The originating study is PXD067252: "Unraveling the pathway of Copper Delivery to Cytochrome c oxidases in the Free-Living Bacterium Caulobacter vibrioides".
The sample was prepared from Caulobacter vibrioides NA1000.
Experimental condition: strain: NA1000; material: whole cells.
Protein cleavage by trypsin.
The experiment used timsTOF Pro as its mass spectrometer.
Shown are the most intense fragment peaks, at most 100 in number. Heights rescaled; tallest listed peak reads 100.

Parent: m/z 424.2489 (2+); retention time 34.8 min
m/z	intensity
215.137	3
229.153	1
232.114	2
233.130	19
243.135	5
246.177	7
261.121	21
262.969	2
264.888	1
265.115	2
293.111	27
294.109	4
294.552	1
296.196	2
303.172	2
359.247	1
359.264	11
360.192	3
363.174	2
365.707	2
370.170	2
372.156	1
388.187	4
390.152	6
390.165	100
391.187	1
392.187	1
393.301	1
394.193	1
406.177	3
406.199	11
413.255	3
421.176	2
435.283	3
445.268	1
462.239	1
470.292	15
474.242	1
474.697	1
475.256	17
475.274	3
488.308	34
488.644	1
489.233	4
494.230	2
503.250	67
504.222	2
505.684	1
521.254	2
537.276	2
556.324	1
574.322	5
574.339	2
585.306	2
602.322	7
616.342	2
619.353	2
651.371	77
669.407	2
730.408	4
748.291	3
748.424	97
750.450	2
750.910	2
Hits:
1. VPYEIVK (98%)
Formula: C41H66N8O11
Calculated monoisotopic mass: 846.4851 Da
Mass error: -2.2 ppm
Intensity explained: 85%
Backbone bonds with an ion: 5 of 6
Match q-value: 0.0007
Protein: Chaperone protein DnaK (dnaK, P20442)
Position in protein: 89-95
Taxon: Caulobacter vibrioides
Neutral mass: 846.483 Da
Cleavage: one end was not made by the enzyme
Order not shown by the fragments: V6-K7
Marked peaks:
215.137	int EI-CO
229.153	y2-NH3
233.130	int PY-CO
243.135	int EI
246.177	y2
261.121	int PY
293.111	int YE
359.264	y3
360.192	b3
365.707	y6-H2O++
372.156	int PYE-H2O
388.187	int YEI-H2O
390.165	int PYE
406.199	int YEI
470.292	y4-H2O
488.308	y4
489.233	b4
503.250	int PYEI
574.322	a5
602.322	b5
651.371	y5
730.408	y6-H2O
748.424	y6